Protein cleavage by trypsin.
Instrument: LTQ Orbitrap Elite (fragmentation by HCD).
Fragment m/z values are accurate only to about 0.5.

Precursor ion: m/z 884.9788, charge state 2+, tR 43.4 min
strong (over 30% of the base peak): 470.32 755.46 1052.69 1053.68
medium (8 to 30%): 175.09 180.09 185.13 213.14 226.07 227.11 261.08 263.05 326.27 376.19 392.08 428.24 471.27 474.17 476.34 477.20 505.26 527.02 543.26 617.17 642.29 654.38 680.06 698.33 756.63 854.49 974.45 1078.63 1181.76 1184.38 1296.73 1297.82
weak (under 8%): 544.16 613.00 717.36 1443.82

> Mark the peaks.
[(175.09, "y1"), (470.32, "y4"), (698.33, "y6"), (755.46, "y7"), (854.49, "y8"), (428.24, "y8++"), (1052.69, "y10"), (527.02, "y10++"), (1181.76, "y11"), (1296.73, "y12"), (1443.82, "y13"), (213.14, "b2"), (326.27, "b3"), (717.36, "b6"), (185.13, "a2"), (471.27, "y4 isotope"), (756.63, "y7 isotope"), (1053.68, "y10 isotope"), (1297.82, "y12 isotope")]

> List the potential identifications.
LVIM(+15.99)DEPTVGLDPVVR
Probability: 0.99
Not ruled out: n/a

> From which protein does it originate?
ABC transporter related (Ccel_0966, B8I968, Ruminiclostridium cellulolyticum), residues 150 to 165.

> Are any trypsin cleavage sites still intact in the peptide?
None.

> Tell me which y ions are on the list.
y1, y4, y6, y7, y8, y10, y11, y12 and y13.

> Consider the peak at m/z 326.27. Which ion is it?
The ion observed at m/z 326.27 is b3. It represents the first 3 residues (LVI), charge 1+.